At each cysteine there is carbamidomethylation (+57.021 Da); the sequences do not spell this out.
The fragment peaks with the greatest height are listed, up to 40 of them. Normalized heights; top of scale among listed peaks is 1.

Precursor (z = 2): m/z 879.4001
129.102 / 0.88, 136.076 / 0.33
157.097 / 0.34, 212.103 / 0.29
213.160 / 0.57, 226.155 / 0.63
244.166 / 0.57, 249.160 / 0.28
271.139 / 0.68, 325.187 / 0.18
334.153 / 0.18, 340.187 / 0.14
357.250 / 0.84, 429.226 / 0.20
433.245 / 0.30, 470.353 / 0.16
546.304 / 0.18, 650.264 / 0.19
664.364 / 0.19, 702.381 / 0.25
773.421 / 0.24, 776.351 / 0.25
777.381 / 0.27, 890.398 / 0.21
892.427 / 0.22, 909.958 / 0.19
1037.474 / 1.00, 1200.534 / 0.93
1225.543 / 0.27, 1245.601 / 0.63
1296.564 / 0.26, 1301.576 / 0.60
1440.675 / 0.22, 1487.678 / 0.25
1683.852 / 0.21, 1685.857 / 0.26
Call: GVNWTYFNGQEWEK
Posterior probability: 99%
Could also be: n/a
Formula: C82H108N20O24; Theoretical neutral mass: 1756.7845 Da; Error: +0.6 ppm; Intensity explained: 43%; From protein: CENP-V/GFA domain-containing protein (CELE_F25B4.8, Q8MNR9); Residues: 106-119; Protein's organism: Caenorhabditis elegans; Stretches of unproven order: G1-V2, G9-E11, W12-K14
Fragment annotation: [(129.102, "a2"), (136.076, "immonium Y"), (157.097, "b2"), (271.139, "b3"), (776.351, "y6"), (890.398, "y7"), (1037.474, "y8"), (1200.534, "y9"), (1296.564, "b11"), (1301.576, "y10"), (1487.678, "y11")]

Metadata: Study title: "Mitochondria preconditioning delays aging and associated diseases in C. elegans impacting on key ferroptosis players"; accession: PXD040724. The origin of the sample is Caenorhabditis elegans. Sample conditions: material: whole worms; extract: tryptic digest of worm lysate. The enzyme used for digestion was trypsin. Data acquired on Q Exactive.